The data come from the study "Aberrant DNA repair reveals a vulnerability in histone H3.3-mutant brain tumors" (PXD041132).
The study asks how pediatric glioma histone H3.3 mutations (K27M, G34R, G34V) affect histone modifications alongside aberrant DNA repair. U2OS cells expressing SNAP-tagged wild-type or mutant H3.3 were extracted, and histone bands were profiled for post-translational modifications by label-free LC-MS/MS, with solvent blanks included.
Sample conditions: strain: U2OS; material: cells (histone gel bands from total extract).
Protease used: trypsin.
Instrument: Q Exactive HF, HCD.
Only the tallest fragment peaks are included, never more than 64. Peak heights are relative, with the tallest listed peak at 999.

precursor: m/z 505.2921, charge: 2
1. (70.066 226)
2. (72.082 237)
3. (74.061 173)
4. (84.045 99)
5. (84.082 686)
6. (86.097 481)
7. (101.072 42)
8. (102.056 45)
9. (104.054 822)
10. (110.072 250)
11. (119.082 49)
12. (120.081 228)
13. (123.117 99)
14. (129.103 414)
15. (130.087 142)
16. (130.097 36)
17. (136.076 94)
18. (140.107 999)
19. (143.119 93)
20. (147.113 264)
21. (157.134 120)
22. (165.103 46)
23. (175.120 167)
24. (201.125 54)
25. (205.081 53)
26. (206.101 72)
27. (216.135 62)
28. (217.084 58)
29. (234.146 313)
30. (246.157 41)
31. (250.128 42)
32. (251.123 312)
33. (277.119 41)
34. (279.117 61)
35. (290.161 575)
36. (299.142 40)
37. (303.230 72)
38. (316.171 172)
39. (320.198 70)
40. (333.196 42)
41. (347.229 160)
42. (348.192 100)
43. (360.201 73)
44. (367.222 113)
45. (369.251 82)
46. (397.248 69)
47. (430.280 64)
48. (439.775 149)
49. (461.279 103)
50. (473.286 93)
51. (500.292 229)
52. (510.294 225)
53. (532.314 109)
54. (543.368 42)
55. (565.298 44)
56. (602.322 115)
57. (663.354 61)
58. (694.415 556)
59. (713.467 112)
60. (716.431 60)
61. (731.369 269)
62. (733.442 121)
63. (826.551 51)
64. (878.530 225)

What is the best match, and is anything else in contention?
MK(prop)K(prop)YLSK
How sure: probable
Next best: none

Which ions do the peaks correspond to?
ion	m/z
immonium K-NH3	84.082
immonium L/I	86.097
immonium M	104.054
y1-H2O	129.103
y1-NH3	130.087
immonium Y	136.076
y1	147.113
y2-H2O	216.135
y2	234.146
b2-NH3	299.142
b2	316.171
y3	347.229
y6^2+	439.775
int K(prop)YL	461.279
b3	500.292
y4	510.294
int K(prop)K(prop)Y	532.314
b4	663.354
y5	694.415
y6	878.530

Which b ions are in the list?
b2, b3 and b4.

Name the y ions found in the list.
y1, y2, y3, y4, y5 and y6.

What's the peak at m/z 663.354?
m/z 663.354, ion b4, the first 4 residues (MKKY), charge 1+.